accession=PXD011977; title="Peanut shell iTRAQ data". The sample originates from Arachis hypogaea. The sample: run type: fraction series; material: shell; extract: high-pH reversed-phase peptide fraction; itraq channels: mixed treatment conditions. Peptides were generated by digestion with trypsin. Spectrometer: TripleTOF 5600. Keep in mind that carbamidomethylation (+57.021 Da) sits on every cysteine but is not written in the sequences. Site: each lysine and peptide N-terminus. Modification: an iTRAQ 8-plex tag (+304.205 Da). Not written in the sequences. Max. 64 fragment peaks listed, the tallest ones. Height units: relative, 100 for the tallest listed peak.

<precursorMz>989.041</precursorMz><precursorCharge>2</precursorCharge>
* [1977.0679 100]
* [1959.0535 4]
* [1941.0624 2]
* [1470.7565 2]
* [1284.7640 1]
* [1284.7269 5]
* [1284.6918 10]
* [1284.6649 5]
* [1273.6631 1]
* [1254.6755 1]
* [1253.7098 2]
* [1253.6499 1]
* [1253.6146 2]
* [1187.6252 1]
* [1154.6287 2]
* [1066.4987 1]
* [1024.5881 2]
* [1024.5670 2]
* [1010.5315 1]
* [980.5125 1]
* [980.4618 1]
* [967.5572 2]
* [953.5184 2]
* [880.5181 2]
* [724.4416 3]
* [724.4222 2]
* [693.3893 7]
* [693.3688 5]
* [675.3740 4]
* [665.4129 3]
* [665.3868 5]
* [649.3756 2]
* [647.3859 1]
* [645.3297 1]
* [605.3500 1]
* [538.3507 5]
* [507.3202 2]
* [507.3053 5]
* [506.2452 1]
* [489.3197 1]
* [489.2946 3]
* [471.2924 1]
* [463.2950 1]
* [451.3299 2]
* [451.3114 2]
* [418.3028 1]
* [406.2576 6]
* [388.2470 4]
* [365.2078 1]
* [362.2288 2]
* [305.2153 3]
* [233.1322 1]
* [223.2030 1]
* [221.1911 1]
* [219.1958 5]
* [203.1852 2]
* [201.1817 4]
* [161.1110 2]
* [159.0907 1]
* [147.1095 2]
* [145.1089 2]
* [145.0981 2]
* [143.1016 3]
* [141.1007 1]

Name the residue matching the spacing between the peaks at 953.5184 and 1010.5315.
The match is glycine (G): gap 57.0131, residue mass 57.0215.

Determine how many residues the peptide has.
12 residues in total.

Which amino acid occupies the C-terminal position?
K, that is, lysine.

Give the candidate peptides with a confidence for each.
{"TTWPYGSGVWSK": "almost certain, 99%"}

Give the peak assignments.
451.31: y1, 538.35: y2, 724.42: y3, 880.52: y5, 967.56: y6, 1024.57: y7, 1187.63: y8, 1284.69: y9, 1470.76: y10, 406.26: b1, 507.31: b2, 693.39: b3, 953.52: b5, 1010.53: b6, 1253.65: b9, 489.29: b2-H2O, 675.37: b3-H2O, 665.39: a3, 980.51: p-NH3++, 1977.07: p, 159.09: immonium W